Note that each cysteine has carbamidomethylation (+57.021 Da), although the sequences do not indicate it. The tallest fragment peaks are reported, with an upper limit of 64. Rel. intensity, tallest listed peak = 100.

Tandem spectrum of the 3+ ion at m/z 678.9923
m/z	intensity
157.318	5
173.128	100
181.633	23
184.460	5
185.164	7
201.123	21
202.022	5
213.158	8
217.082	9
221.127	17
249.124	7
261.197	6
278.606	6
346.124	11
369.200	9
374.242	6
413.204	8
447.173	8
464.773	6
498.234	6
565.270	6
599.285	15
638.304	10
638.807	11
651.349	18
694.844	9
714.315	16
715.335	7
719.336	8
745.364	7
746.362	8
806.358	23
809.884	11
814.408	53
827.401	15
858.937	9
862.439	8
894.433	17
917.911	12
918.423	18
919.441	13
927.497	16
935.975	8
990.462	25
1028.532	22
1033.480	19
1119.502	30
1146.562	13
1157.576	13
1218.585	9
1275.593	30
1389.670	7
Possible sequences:
  SITDETLGVEYLDTEHGR [99%]
Mass error: +0.4 ppm; Bonds covered: 13 of 17; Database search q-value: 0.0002; Source protein: Alpha-mannosidase (AMS1, P22855); Taxon: Saccharomyces cerevisiae; Termini: one end was not made by the enzyme; Residues whose order the peaks leave open: S1-I2, T3-D4, H16-R18
Ions assigned:
157.318	5	none
173.128	100	a2
181.633	23	none
184.460	5	none
185.164	7	none
201.123	21	b2
202.022	5	none
213.158	8	none
217.082	9	int TD
221.127	17	none
249.124	7	none
261.197	6	none
278.606	6	none
346.124	11	int TDE
369.200	9	y3
374.242	6	none
413.204	8	none
447.173	8	int TDET
464.773	6	none
498.234	6	y4
565.270	6	none
599.285	15	y5
638.304	10	y11^2+
638.807	11	y11^2+ iso1
651.349	18	none
694.844	9	y12^2+
714.315	16	y6
715.335	7	none
719.336	8	none
745.364	7	y13^2+
746.362	8	none
806.358	23	none
809.884	11	y14^2+
814.408	53	none
827.401	15	y7
858.937	9	none
862.439	8	none
894.433	17	none
917.911	12	y16^2+
918.423	18	none
919.441	13	none
927.497	16	none
935.975	8	none
990.462	25	y8
1028.532	22	none
1033.480	19	none
1119.502	30	y9
1146.562	13	none
1157.576	13	none
1218.585	9	y10
1275.593	30	y11
1389.670	7	none

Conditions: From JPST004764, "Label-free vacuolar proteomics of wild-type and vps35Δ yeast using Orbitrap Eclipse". organism=Saccharomyces cerevisiae. The sample: strain: BY4741; material: isolated vacuoles; genotype: wild type; time: stationary phase. Protein cleavage by trypsin. The measurements used Orbitrap Eclipse as the mass spectrometer and HCD for fragmentation.